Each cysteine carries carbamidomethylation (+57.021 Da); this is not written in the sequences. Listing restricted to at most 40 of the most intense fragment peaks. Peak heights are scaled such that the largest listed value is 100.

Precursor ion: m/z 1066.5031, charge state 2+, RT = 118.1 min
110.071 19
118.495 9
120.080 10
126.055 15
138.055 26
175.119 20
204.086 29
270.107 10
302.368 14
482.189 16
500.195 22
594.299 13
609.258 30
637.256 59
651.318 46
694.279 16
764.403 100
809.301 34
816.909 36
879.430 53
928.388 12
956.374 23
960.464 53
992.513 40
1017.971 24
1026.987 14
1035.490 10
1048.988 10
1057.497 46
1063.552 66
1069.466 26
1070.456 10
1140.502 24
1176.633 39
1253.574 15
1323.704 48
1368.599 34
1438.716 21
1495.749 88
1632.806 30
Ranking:
- PDGTEHGDFLALDLGGTNFR - 99%
Mods: none; Molecular formula: C93H138N26O32; Theoretical neutral mass: 2130.9970 Da; Mass error: -2.5 ppm; Explained intensity: 89%; Cleavages seen: 15 of 19; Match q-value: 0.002; Termini: one end was not made by the enzyme
Ion assignments: 764.40 -> y7, 1495.75 -> y14, 1063.55 -> y10, 637.26 -> b6, 879.43 -> y8, 960.46 -> y18^2, 1323.70 -> y12, 1057.50 -> parent-18^2, 651.32 -> y6, 992.51 -> y9, 1176.63 -> y11, 816.91 -> y15^2, 1368.60 -> b13, 809.30 -> b8, 609.26 -> a6, 1632.81 -> y15, 1069.47 -> b10, 1017.97 -> y19^2, 1140.50 -> b11, 956.37 -> b9, 500.20 -> b5, 1438.72 -> y13, 175.12 -> y1, 110.07 -> immonium H, 694.28 -> b7, 482.19 -> b5-18, 1253.57 -> b12, 594.30 -> y5, 928.39 -> a9, 1070.46 -> b10 M+1, 120.08 -> immonium F, 270.11 -> b3

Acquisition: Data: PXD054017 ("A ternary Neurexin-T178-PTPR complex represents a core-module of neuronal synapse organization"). Species listed for the study: Mus musculus and Rattus norvegicus. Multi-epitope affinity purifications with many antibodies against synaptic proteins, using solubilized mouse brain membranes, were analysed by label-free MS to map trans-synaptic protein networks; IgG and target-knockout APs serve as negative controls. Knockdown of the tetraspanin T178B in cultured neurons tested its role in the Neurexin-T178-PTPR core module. Sample conditions: material: brain membrane fraction; treatment: none (input membranes); method: Q Exactive HF-X, HCD top25. Protein cleavage by trypsin. Fragmentation technique: HCD.